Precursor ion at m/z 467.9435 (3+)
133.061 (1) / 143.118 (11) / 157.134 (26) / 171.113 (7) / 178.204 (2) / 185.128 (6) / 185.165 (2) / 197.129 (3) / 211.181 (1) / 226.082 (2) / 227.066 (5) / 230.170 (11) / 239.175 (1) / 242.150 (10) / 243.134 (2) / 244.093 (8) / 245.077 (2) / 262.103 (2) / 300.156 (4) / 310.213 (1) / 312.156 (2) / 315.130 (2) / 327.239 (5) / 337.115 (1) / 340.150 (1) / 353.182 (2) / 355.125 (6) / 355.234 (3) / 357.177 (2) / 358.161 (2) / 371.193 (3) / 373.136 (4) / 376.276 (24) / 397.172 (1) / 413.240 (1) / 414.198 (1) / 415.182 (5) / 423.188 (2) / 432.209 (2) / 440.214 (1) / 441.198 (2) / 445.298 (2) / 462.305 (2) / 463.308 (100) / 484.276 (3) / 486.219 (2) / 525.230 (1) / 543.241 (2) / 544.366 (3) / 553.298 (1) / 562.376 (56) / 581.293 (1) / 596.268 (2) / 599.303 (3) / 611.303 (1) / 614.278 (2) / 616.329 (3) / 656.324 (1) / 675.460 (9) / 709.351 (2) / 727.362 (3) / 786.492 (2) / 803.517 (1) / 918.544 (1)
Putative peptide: AIGLEDQIVSK(+229.16) (0.99)
PTMs: a TMT 6/10/11-plex tag on K11; Calculated monoisotopic mass: 1400.8078 Da; Mass error: +0.6 ppm; Matched intensity: 87%; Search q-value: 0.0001; Protein's organism: Mus musculus; Precursor neutral mass: 1400.809 Da
Assigned peaks:
376.276	y1+ +K(+229.16)
463.308	y2+ +S
562.376	y3+ +V
675.460	y4+ +I
803.517	y5+ +Q
918.544	y6+ +D
185.128	b2+ +AI
242.150	b3+ +G
355.234	b4+ +L
484.276	b5+ +E
599.303	b6+ +D
727.362	b7+ +Q
445.298	y2-H2O+
544.366	y3-H2O+
786.492	y5-NH3+
581.293	b6-H2O+
709.351	b7-H2O+
157.134	a2+
327.239	a4+
143.118	int(IG-CO)
171.113	int(IG)
227.066	int(ED-H2O)
243.134	int(LE)
244.093	int(DQ)
245.077	int(ED)
300.156	int(GLE)
340.150	int(LED-H2O)
355.125	int(EDQ-H2O)
357.177	int(DQI)
358.161	int(LED)
373.136	int(EDQ)
413.240	int(IGLE)
415.182	int(GLED)
486.219	int(LEDQ)
230.170	whole tag

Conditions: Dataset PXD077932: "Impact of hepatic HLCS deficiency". Biological source: Mus musculus. Sample details: run type: fraction series; material: liver; genotype: Hlcs floxed; time: 24 h fasted; tmt mix: eGFP-injected control and iCre-injected Hlcs liver knockout; fraction: 18. For digestion, trypsin was used. Data were collected with HCD fragmentation on Orbitrap Fusion Lumos.